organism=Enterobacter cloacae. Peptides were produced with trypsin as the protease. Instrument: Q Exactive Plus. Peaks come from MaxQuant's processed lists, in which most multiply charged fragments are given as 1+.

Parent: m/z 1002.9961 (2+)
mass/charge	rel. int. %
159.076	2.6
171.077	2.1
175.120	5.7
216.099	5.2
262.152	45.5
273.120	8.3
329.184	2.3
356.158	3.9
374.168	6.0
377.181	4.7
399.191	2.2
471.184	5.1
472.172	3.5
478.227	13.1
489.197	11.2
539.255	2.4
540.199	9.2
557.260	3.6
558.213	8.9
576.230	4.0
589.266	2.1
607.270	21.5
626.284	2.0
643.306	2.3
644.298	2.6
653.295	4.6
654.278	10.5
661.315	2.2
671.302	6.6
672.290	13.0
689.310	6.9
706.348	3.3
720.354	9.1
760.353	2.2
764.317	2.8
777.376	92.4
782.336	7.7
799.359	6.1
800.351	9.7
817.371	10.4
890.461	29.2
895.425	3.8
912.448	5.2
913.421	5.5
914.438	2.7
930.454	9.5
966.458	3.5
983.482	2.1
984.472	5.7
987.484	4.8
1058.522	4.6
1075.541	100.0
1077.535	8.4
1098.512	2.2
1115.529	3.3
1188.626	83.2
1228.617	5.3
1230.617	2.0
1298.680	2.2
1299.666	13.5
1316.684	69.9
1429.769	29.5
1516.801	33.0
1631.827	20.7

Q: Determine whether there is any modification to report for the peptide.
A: No, none.

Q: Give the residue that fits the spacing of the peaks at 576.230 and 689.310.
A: Gap: 113.080 | Match: leucine or isoleucine (L/I) | Residue mass: 113.084

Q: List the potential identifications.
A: TGNTDSLQLANIGLETDSR, 0.99

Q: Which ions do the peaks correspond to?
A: 159.076 = b_2, 175.120 = y_1, 216.099 = internal NT, 262.152 = y_2, 273.120 = b_3, 329.184 = internal SLQ, 356.158 = b_4-H2O, 374.168 = b_4, 377.181 = y_3, 471.184 = b_5-H2O, 472.172 = b_5-NH3, 478.227 = y_4, 489.197 = b_5, 558.213 = b_6-H2O, 576.230 = b_6, 589.266 = y_5-H2O, 607.270 = y_5, 661.315 = a_7, 671.302 = b_7-H2O, 672.290 = b_7-NH3, 689.310 = b_7, 720.354 = y_6, 760.353 = y_7-NH3, 777.376 = y_7, 799.359 = b_8-H2O, 800.351 = b_8-NH3, 817.371 = b_8, 890.461 = y_8, 912.448 = b_9-H2O, 913.421 = b_9-NH3, 930.454 = b_9, 983.482 = b_10-H2O, 984.472 = b_10-NH3, 987.484 = y_9-NH3, 1058.522 = y_10-NH3, 1075.541 = y_10, 1098.512 = b_11-NH3, 1115.529 = b_11, 1188.626 = y_11, 1228.617 = b_12, 1298.680 = y_12-H2O, 1299.666 = y_12-NH3, 1316.684 = y_12, 1429.769 = y_13, 1516.801 = y_14, 1631.827 = y_15

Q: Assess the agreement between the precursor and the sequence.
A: Referenced to the computed m/z of 1002.9953, the error is +0.8 ppm.

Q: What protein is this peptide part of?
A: Soluble pyridine nucleotide transhydrogenase (sthA, A0A7H8UBS3), residues 272 to 290.

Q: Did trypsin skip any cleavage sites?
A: No, none.

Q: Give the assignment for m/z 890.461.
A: Assignment for m/z 890.461: y_8, i.e. the last 8 residues (IGLETDSR), charge 1+.